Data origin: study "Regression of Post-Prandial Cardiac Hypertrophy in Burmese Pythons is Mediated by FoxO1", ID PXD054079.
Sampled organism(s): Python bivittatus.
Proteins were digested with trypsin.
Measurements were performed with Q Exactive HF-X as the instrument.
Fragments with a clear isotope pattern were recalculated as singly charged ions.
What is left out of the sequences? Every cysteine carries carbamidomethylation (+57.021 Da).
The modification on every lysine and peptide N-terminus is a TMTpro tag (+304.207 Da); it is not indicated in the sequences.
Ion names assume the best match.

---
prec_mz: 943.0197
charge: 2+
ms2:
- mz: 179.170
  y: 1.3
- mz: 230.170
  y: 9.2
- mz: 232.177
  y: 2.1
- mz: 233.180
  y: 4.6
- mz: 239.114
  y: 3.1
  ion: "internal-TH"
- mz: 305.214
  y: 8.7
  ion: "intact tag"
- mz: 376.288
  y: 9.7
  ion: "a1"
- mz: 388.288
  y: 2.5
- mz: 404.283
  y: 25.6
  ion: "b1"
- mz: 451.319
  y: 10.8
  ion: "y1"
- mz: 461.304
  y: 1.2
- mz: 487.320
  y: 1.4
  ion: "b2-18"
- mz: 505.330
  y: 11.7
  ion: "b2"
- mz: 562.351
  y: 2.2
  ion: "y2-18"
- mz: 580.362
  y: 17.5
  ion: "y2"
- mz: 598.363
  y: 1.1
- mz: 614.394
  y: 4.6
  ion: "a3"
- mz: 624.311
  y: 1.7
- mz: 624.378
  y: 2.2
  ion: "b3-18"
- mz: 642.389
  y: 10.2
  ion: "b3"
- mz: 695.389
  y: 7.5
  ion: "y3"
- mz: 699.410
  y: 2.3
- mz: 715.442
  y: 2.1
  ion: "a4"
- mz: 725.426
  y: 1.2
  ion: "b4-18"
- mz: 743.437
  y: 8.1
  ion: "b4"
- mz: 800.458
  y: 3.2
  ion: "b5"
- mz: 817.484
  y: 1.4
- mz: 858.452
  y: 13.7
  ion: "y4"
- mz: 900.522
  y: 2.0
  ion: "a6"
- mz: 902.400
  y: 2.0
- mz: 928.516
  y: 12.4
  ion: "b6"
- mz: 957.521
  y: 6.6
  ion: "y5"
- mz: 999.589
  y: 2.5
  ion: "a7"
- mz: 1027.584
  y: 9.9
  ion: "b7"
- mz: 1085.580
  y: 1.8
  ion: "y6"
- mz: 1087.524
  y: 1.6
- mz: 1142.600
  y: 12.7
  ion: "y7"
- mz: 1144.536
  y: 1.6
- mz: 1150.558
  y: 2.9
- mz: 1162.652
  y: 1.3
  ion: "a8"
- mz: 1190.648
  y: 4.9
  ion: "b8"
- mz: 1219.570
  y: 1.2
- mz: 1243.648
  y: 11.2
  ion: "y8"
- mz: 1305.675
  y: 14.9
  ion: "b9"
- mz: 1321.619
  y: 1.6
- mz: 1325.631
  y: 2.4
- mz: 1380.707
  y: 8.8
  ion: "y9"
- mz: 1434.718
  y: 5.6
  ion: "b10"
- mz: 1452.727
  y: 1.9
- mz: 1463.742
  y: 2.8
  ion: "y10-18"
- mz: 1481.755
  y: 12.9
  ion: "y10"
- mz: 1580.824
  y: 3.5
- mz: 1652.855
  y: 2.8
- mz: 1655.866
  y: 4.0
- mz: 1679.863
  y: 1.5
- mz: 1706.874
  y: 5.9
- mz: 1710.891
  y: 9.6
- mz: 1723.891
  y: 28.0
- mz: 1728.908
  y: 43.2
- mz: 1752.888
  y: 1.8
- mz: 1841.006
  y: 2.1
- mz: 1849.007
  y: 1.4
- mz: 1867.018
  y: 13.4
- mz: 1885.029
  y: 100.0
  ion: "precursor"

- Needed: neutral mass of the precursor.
  The value is 1884.025 Da, the product of (m/z − 1.00728) and 2.

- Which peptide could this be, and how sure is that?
  - VTHTGQVYDEK (99%)